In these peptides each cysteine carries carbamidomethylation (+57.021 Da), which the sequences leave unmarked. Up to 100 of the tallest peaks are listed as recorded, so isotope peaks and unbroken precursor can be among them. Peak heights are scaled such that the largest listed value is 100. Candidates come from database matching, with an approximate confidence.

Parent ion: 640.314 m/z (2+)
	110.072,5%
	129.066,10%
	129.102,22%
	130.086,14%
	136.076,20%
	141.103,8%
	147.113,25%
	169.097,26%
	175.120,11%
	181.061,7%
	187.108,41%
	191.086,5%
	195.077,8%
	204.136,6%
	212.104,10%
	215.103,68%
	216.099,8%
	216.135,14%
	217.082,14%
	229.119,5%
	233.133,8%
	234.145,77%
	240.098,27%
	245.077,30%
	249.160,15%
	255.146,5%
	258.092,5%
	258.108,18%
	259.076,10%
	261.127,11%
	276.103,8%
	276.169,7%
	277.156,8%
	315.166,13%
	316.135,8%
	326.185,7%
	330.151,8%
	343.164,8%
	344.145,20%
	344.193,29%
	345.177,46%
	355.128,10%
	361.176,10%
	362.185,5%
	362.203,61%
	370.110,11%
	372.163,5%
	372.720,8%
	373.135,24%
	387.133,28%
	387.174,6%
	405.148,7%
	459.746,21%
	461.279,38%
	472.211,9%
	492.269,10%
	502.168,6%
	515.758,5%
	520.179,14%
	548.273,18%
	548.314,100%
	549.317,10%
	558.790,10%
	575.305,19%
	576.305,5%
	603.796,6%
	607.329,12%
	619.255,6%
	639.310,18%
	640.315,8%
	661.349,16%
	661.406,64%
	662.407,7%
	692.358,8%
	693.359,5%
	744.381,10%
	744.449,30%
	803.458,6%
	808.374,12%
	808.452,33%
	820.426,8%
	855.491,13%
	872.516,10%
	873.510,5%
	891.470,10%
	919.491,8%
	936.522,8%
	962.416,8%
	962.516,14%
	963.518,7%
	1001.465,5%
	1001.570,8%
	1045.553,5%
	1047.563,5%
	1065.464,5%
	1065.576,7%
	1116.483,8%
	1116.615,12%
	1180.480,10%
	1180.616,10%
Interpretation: VDEQM(ox)LSVQSK
Probability: 0.99
Competing matches: none close
Modified residues: oxidation on M5 | Calculated mass: 1278.6126 Da | Intensity explained: 31% | Protein: Tubulin beta-4A chain (TUBB4A, P04350) | Observed mass: 1278.613 Da | Order taken from the database: V1-D2, Q4-V8
Peak assignments:
y1-H2O: 129.102
y1-NH3: 130.086
y1: 147.113
a2: 187.108
b2: 215.103
y2-H2O: 216.135
y2: 234.145
internal-SVQ: 315.166
b3: 344.145
y3-H2O: 344.193
y3-NH3: 345.177
internal-DEQ-H2O: 355.128
y3: 362.203
internal-DEQ: 373.135
precursor^2+: 640.315
b10-NH3: 1116.483

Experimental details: Sampled organism(s): Homo sapiens. Experimental condition: clinical group: histologically normal; time: adult; material: frontal cortex; extract: basic reversed-phase peptide fractionation; method: basic reversed-phase fractionation, LTQ Orbitrap Elite; fraction: 24. The data were collected using HCD fragmentation.